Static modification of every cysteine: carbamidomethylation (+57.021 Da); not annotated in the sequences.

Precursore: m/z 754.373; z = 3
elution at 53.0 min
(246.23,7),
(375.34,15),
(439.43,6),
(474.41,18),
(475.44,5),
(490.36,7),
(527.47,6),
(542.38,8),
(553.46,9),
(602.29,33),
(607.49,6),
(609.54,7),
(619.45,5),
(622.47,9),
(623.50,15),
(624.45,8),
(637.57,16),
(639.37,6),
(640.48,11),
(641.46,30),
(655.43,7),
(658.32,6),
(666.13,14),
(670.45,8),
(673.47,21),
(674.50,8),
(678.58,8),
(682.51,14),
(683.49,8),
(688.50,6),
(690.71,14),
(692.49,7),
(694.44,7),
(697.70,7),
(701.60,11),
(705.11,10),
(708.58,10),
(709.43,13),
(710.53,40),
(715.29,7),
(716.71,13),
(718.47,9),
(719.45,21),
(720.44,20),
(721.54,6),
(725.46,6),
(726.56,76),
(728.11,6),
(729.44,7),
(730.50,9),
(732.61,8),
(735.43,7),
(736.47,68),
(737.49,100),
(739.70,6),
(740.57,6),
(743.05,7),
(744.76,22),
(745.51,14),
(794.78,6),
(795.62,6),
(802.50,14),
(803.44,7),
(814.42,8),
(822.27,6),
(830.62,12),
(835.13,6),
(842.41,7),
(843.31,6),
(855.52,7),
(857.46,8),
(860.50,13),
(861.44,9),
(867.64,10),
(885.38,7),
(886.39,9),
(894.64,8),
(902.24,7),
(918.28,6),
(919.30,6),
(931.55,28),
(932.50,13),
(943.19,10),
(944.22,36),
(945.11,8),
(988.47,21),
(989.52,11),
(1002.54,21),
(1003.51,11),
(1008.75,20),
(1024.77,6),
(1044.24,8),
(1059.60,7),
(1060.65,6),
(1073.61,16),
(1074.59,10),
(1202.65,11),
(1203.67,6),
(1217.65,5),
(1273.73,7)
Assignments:
246.23  y2
375.34  y3
474.41  y4
673.47  y6
802.50  y7
988.47  y9
1059.60  y10
701.60  y14++
943.19  y18++
1024.77  y19++
490.36  b5
619.45  b6
860.50  b8
1002.54  b10
1073.61  b11
1202.65  b12
1273.73  b13
637.57  b13++
830.62  b17++
894.64  b18++
944.22  b19++
1008.75  b20++
1044.24  b21++
655.43  y6-H2O
729.44  b7-H2O
719.45  a7
602.29  y5 or b12++
666.13  y13++ or b14++
730.50  b15++ or b7-NH3
931.55  y8 or b9
475.44  y4 13C
674.50  y6 13C
803.44  y7 13C
861.44  b8 13C
989.52  y9 13C
1003.51  b10 13C
1060.65  y10 13C
1074.59  b11 13C
1203.67  b12 13C
Peptide: AAAYLEQLAAAEAGEEAQVEAR (confidence 0.99)
Cleavages seen: 16 of 21 | Protein: PPM-type phosphatase domain-containing protein (CHLRE_03g201400v5, A0A2K3DZC7) | Organism: Chlamydomonas reinhardtii

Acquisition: This one is from Chlamydomonas reinhardtii. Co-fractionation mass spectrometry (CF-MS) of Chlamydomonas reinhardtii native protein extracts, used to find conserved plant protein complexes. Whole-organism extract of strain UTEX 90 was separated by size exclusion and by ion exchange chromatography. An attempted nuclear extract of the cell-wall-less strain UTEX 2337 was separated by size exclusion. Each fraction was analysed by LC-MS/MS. Sample conditions: run type: fraction series; material: whole cells; fraction: 50. Proteins were cut into peptides with trypsin. Fragmentation mode: CID. Fragment m/z values are accurate only to about 0.5.